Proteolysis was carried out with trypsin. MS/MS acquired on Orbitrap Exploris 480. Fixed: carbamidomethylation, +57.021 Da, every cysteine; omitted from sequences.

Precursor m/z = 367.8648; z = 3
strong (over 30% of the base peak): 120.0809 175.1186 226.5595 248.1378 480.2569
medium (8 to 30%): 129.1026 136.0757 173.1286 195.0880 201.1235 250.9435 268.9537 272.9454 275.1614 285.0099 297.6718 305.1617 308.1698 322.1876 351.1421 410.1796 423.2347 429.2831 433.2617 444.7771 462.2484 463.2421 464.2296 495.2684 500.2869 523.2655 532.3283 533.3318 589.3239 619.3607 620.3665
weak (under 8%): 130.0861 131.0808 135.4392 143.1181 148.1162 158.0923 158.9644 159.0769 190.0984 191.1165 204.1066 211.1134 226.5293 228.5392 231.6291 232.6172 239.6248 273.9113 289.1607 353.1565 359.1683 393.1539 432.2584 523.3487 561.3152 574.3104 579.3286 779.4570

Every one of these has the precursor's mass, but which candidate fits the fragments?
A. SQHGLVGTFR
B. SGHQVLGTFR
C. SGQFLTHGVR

A
Matches among the b and y ions: 9 for A, 6 for B and 2 for C.

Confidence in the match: 0.99
Interpreted peaks: 120.0809 imm. F | 158.0923 y1-NH3 | 175.1186 y1 | 231.6291 y4-H2O^2 | 305.1617 y2-NH3 | 308.1698 int. HGL | 322.1876 y2 | 353.1565 b3 | 393.1539 b4-NH3 | 410.1796 b4 | 423.2347 y3 | 462.2484 y4-H2O | 464.2296 b9^2 | 480.2569 y4 | 495.2684 a5 | 523.2655 b5 | 561.3152 y5-H2O | 579.3286 y5